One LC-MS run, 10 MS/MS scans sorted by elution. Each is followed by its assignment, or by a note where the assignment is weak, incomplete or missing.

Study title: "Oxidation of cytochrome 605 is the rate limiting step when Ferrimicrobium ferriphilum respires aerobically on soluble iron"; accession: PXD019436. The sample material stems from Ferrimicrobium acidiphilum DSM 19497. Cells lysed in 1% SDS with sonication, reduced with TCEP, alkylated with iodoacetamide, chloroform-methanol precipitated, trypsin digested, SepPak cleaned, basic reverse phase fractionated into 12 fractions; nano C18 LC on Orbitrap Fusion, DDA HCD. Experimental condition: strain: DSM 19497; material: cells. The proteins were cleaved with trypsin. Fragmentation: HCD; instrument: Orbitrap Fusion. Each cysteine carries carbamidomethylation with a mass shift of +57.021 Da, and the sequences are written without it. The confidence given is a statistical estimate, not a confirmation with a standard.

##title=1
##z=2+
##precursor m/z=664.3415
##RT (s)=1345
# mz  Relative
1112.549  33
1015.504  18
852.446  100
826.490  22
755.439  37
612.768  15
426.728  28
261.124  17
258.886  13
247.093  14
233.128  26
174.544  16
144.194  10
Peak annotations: 755.439 = y7, 826.490 = y8
Assignment: GYGSHAPEIVAAR
Chance of being right: 0.60
Neutral mass: 1326.668 Da

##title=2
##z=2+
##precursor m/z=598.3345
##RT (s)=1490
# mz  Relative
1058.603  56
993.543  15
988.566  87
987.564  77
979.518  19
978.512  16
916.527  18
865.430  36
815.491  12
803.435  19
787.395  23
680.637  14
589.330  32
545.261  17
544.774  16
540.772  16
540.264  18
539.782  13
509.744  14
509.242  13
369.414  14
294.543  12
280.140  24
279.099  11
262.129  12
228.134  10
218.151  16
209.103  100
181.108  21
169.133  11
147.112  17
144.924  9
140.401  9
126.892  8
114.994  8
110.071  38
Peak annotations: 110.071 = H immonium, 147.112 = y1, 181.108 = a2, 209.103 = b2, 218.151 = y2, 262.129 = b3-H2O, 280.140 = b3, 589.330 = precursor-H2O(2+), 803.435 = y7, 865.430 = b8, 916.527 = y8, 978.512 = b9, 987.564 = y9, 988.566 = y9 M+1, 1058.603 = y10
Assignment: HAALQICALAK
Chance of being right: 0.99
Molecular formula: C52H90N16O14S; Matched intensity: 67%; From protein: NADH:ubiquinone reductase (non-electrogenic) (FEAC_06080, A0A0D8FW41); Residues: 341-351; Neutral mass: 1194.654 Da

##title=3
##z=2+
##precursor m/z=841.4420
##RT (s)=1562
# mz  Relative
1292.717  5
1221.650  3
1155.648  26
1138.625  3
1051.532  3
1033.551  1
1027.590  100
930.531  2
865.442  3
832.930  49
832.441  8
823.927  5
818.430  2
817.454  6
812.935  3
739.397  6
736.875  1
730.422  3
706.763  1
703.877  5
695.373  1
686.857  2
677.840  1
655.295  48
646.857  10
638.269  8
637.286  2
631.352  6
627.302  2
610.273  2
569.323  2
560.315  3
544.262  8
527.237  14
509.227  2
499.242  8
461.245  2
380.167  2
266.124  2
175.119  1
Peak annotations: 175.119 = y1, 266.124 = internal-HQ, 380.167 = internal-NHQ, 461.245 = y4, 499.242 = a5, 509.227 = b5-H2O, 527.237 = b5, 560.315 = y5, 569.323 = y11-H2O(2+), 627.302 = a6, 631.352 = y6, 637.286 = b6-H2O, 638.269 = b6-NH3, 646.857 = y12(2+), 655.295 = b6, 695.373 = y13-NH3(2+), 703.877 = y13(2+), 730.422 = y7, 739.397 = y14(2+), 812.935 = y15(2+), 817.454 = y8, 832.441 = precursor-H2O(2+), 832.930 = precursor-NH3(2+), 930.531 = y9, 1027.590 = y10, 1051.532 = b10, 1138.625 = y11-NH3, 1155.648 = y11, 1292.717 = y12
Assignment: GFANHQPLSVAVNATR
Chance of being right: 0.99
Molecular formula: C73H116N24O22; Matched intensity: 92%; From protein: Transport permease protein (drrB, A0A0D8FX84); Residues: 217-232; Neutral mass: 1680.869 Da

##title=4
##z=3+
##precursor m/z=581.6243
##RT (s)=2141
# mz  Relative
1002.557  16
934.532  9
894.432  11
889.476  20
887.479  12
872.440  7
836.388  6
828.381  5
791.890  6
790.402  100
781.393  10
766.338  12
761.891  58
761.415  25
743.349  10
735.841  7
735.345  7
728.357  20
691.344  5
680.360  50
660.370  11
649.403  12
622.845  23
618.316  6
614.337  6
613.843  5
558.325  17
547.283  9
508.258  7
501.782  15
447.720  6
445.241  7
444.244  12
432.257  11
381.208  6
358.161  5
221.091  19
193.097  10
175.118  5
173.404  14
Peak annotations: 175.118 = y1, 193.097 = a2, 221.091 = b2, 358.161 = internal-DEL, 381.208 = y6(2+), 432.257 = y3, 445.241 = y7(2+), 501.782 = y8(2+), 547.283 = y4, 558.325 = y9(2+), 613.843 = y10-H2O(2+), 614.337 = y10-NH3(2+), 622.845 = y10(2+), 660.370 = y5, 680.360 = y11(2+), 761.415 = y6, 761.891 = y12(2+), 781.393 = y13-H2O(2+), 790.402 = y13(2+), 836.388 = b7-H2O, 872.440 = y7-NH3, 889.476 = y7, 1002.557 = y8
Assignment: YGYDELLQTIDKER
Chance of being right: 0.99
Molecular formula: C77H119N19O27; Matched intensity: 73%; From protein: tRNA (guanine-N(1)-)-methyltransferase (trmD, A0A0D8FW58); Residues: 240-253; Neutral mass: 1741.851 Da

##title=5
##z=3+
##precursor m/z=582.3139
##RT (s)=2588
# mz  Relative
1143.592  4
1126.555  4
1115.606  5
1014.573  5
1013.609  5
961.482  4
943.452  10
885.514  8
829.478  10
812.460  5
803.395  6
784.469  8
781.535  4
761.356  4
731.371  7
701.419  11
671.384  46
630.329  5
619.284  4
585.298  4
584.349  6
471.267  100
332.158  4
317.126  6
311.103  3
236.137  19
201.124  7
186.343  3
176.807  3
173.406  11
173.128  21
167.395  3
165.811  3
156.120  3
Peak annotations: 173.128 = a2, 201.124 = b2, 236.137 = y5(2+), 317.126 = internal-NAM, 471.267 = y5, 584.349 = y6, 630.329 = b6, 671.384 = y7, 731.371 = b7, 784.469 = y8, 885.514 = y9, 943.452 = b9-H2O, 1115.606 = y11
Assignment: SINAMLTETISIPGAAR
Chance of being right: 0.99
Molecular formula: C74H129N21O25S; Matched intensity: 71%; From protein: Lipoprotein LprG (FEAC_11590, A0A0D8FUR9); Residues: 89-105; Neutral mass: 1743.920 Da

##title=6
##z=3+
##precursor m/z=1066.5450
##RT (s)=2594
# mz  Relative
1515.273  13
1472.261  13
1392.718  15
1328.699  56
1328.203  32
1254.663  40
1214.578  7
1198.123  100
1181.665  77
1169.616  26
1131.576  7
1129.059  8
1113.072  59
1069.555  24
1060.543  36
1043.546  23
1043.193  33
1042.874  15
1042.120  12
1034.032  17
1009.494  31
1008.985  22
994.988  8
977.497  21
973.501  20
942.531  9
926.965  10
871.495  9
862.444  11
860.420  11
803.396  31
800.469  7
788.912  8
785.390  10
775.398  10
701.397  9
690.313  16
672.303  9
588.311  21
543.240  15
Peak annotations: 543.240 = b6, 588.311 = y6, 672.303 = b7-H2O, 690.313 = b7, 701.397 = y7, 775.398 = a8, 785.390 = b8-H2O, 788.912 = y18(2+), 800.469 = y8, 803.396 = b8, 860.420 = b9, 862.444 = y19(2+), 871.495 = y9, 926.965 = y20(2+), 942.531 = y10, 973.501 = b10, 977.497 = y21(2+), 1008.985 = b21(2+), 1009.494 = b21(2+) M+1, 1034.032 = y22(2+), 1042.874 = y33(3+), 1060.543 = b11, 1069.555 = y23(2+), 1113.072 = y24(2+), 1131.576 = b12, 1169.616 = y25(2+), 1181.665 = y13, 1198.123 = y26(2+), 1254.663 = y27(2+), 1328.203 = y28(2+), 1328.699 = y28(2+) M+1, 1392.718 = y29(2+), 1515.273 = y32(2+)
Assignment: APSGTEFLGLSALTEFSGGGHPAAAAVIGPTTGR
Chance of being right: 0.98
Molecular formula: C141H221N39O46; Matched intensity: 88%; From protein: Lipoprotein LpqB (FEAC_19450, A0A0D8FST7); Residues: 232-265; Neutral mass: 3196.613 Da

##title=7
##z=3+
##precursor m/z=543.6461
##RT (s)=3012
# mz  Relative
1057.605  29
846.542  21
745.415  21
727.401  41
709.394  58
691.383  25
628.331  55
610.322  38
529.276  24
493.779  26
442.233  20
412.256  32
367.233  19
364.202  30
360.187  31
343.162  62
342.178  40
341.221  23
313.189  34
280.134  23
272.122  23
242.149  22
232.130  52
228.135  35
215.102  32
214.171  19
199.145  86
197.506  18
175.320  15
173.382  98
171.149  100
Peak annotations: 171.149 = a2, 199.145 = b2, 215.102 = y2-NH3, 228.135 = internal-VQ, 232.130 = y2, 242.149 = internal-LQ, 313.189 = internal-LQA, 341.221 = internal-VLQ, 342.178 = y3-H2O, 343.162 = y3-NH3, 360.187 = y3, 412.256 = internal-VLQA, 442.233 = y4-NH3, 628.331 = b7-H2O, 727.401 = b8-H2O, 745.415 = b8, 1057.605 = b11
Assignment: VVSTTASVLQALVQNV
Chance of being right: 0.90
Molecular formula: C71H125N19O24; Matched intensity: 62%; From protein: Flagellar hook protein FlgE (flgE, A0A0D8FTH9); Residues: 419-434; Neutral mass: 1627.916 Da

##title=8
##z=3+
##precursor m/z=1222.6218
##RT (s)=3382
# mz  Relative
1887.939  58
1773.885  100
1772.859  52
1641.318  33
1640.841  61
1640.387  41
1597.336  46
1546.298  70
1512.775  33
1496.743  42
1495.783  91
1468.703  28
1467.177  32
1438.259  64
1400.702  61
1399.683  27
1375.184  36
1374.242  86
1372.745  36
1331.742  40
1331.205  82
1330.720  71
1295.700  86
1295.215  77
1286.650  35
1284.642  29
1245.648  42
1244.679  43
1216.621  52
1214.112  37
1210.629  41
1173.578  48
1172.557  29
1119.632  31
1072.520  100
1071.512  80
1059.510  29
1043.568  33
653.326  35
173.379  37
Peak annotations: 1216.621 = precursor-H2O(3+), 1244.679 = y22(2+), 1295.215 = y23(2+), 1330.720 = y24(2+), 1374.242 = y25(2+), 1438.259 = y26(2+), 1495.783 = y27(2+), 1546.298 = y28(2+)
Assignment: IDASSTTDQSATNFALAALTALTQEIDLEETLRR
Chance of being right: 0.60
Neutral mass: 3664.844 Da

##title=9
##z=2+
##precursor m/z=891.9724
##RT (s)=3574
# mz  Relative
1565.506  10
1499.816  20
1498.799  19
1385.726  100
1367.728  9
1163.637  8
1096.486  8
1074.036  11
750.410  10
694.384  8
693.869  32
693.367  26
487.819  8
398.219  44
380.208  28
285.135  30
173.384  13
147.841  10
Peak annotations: 285.135 = b2, 380.208 = b3-H2O, 398.219 = b3, 693.367 = y15(2+), 693.869 = y15(2+) M+1, 1367.728 = y15-H2O, 1385.726 = y15, 1498.799 = y16
Assignment: HFIPPDSALLAGVSSSGK
Chance of being right: 0.60
Neutral mass: 1781.930 Da

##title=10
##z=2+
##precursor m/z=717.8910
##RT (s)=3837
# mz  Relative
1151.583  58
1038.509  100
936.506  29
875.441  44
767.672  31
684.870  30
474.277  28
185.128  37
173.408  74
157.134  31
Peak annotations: 157.134 = a2, 185.128 = b2, 875.441 = y7, 1038.509 = y8, 1151.583 = y9
Assignment: ALVLYQDWIGTR
Chance of being right: 0.90
Molecular formula: C67H103N17O18; Matched intensity: 58%; From protein: Peptidase M20 dimerisation domain-containing protein (FEAC_27960, A0A0D8FQP2); Residues: 46-57; Neutral mass: 1433.767 Da